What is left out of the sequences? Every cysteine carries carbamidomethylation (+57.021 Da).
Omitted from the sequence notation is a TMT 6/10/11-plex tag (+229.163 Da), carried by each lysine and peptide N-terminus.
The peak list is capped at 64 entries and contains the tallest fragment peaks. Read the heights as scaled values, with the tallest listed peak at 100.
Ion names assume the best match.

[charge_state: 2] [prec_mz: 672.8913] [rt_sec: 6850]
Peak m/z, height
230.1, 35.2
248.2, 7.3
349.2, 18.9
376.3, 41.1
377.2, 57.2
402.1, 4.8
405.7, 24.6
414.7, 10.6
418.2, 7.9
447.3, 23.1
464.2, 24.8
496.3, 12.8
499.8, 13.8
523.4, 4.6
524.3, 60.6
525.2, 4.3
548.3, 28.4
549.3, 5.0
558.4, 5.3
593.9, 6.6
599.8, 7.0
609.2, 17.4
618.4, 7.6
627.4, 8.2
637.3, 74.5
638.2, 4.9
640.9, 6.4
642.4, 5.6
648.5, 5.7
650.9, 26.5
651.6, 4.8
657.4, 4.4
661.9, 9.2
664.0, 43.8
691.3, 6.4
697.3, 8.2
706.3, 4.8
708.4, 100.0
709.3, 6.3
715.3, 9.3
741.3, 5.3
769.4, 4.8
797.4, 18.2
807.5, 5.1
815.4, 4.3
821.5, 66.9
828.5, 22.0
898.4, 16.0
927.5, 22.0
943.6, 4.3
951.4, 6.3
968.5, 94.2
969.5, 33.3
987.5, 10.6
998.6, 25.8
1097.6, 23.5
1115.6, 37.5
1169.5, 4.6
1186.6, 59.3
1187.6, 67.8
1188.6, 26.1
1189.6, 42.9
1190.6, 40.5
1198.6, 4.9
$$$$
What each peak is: 708.4 (y4); 968.5 (y6); 637.3 (b3); 821.5 (y5); 524.3 (b2); 377.2 (b1); 664.0 (precursor-H2O^2); 376.3 (y1); 548.3 (y3); 447.3 (y2); 349.2 (a1); 797.4 (b4); 609.2 (a3); 898.4 (b5); 496.3 (a2); 691.3 (y4-NH3); 709.3 (y4 M+1); 549.3 (y3 M+1); 638.2 (b3 M+1); 769.4 (a4); 525.2 (b2 M+1)
Best match: FFICTAK
Est. probability: 99%
Modifications: only the fixed ones | Formula: C58[13C]8H103N11[15N]2O14S | Calculated monoisotopic mass: 1343.7677 Da | Mass error: +0.2 ppm | Share of listed intensity explained: 50% | Bond coverage: 6 of 6 | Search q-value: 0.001 | Residues whose order the peaks leave open: none

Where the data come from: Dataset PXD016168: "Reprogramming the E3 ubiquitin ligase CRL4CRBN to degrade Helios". This one is from Homo sapiens. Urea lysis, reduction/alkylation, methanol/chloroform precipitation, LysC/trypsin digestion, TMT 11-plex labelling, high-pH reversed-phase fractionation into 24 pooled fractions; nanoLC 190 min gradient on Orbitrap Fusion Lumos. Recorded for this sample: run type: fraction series; strain: Jurkat; material: cells; health: T-cell acute lymphoblastic leukemia cell line; time: 4 hours; tmt channels: vehicle (DMSO) x3, ALV1 1 µM, ALV2 1 µM; fraction: 6. Cleavage enzyme: trypsin. Fragmentation was carried out by CID, with Orbitrap Fusion Lumos as the instrument. The fragment scans are low resolution (about ±0.5 m/z).